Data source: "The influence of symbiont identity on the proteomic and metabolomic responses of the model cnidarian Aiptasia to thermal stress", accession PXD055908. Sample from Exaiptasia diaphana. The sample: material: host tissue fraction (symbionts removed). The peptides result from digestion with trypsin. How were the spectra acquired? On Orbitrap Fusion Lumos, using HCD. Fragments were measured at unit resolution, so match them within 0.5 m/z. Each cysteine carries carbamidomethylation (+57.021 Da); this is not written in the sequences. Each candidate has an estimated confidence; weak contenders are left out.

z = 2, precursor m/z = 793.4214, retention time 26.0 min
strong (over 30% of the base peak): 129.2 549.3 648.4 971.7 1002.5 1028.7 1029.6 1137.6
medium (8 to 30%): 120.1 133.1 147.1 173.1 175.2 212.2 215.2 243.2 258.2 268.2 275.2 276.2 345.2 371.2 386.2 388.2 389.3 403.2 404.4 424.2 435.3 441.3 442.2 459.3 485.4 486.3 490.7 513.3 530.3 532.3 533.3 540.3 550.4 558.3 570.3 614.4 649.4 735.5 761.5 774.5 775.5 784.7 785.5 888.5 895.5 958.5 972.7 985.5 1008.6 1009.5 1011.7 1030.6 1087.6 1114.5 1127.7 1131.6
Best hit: ATGDNVGPLIVNCKK (near certain)
Formula: C67H116N20O22S
Mass error: -0.7 ppm
Intensity explained: 49%
Cleavages seen: 11 of 14
Precursor neutral mass: 1584.828 Da
Annotated peaks: 147.1 [y_1] | 275.2 [y_2] | 435.3 [y_3] | 549.3 [y_4] | 648.4 [y_5] | 761.5 [y_6] | 971.7 [y_8] | 1028.7 [y_9] | 1127.7 [y_10] | 173.1 [b_2] | 345.2 [b_4] | 459.3 [b_5] | 558.3 [b_6] | 129.2 [y_1-H2O] | 532.3 [y_4-NH3] | 1011.7 [y_9-NH3] | 212.2 [b_3-H2O] | 441.3 [b_5-H2O] | 442.2 [b_5-NH3] | 540.3 [b_6-H2O] | 530.3 [a_6] | 784.7 [precursor-H2O 2+] | 550.4 [y_4 M+1] | 649.4 [y_5 M+1] | 972.7 [y_8 M+1] | 1029.6 [y_9 M+1]